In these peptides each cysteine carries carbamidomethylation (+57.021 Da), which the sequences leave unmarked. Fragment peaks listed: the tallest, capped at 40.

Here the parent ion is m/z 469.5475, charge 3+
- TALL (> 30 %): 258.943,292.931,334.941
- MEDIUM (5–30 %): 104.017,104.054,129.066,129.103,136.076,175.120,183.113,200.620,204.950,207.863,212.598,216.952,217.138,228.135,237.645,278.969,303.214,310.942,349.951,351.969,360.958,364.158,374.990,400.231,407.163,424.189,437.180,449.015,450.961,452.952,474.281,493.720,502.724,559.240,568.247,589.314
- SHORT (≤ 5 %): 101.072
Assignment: ATVMLYDDGNKR + an aluminium ion in place of three protons (+23.958 Da) (site open)
Probability: 0.90
Also possible: -
Source protein: Vasodilator-stimulated phosphoprotein (VASP, P50552) | Organism: Homo sapiens
Identified fragments:
175.120	y1
303.214	y2
474.281	y4
237.645	y4^2
589.314	y5
502.724	y8^2
568.247	y9^2
400.231	y3-NH3
200.620	y3-NH3^2
437.180	y7-H2O^2
493.720	y8-H2O^2
559.240	y9-H2O^2
104.054	immonium M
136.076	immonium Y

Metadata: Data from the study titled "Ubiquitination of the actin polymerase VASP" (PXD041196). Organism of origin: Homo sapiens. Sample details: strain: HEK293; material: immunoprecipitated Myc-VASP gel band; genotype: overexpression of Myc-tagged human VASP; treatment: MG-132; dose: 10 µM; time: 1 h; extract: Myc immunoprecipitation. The protein sample was treated with trypsin for digestion. Instrument: Q Exactive HF, HCD.